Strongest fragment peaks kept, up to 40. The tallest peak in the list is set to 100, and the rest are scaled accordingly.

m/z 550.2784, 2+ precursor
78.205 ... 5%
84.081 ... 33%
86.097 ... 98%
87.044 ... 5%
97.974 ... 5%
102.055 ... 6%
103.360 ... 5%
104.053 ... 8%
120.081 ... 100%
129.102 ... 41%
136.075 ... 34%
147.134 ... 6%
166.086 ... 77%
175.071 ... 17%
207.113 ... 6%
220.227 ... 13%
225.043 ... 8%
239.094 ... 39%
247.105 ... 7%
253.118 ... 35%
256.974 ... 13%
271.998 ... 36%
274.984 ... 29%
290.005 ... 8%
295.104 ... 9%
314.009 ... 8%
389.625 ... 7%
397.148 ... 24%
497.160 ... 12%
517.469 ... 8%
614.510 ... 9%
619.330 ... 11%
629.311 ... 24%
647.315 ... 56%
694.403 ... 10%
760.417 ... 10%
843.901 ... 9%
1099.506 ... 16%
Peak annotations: 166.086 is y1, 253.118 is y2, 694.403 is y6, 647.315 is b5, 760.417 is b6, 629.311 is b5-18, 247.105 is a2, 619.330 is a5, 175.071 is internal-SS, 84.081 is Imm-K-17, 86.097 is Imm-L/I, 104.053 is Imm-M, 120.081 is Imm-F, 136.075 is Imm-Y
Possible peptides:
- [-17.0265]-QYMKIISSF [0.99]
Modified residues: cyclisation to pyroglutamate on the N-terminus; Mass error: +0.3 ppm; Bond coverage: 5 of 8; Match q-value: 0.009; From protein: Heat shock 70 kDa protein 4 (HSPA4, P34932); Stretches of unproven order: Q1-M3, K4-I5

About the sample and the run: organism=Homo sapiens. Experimental condition: extract: MHC class I immunoprecipitated peptides. The spectra come from peptides that were not subjected to protease digestion. Instrument for these spectra: orbitrap.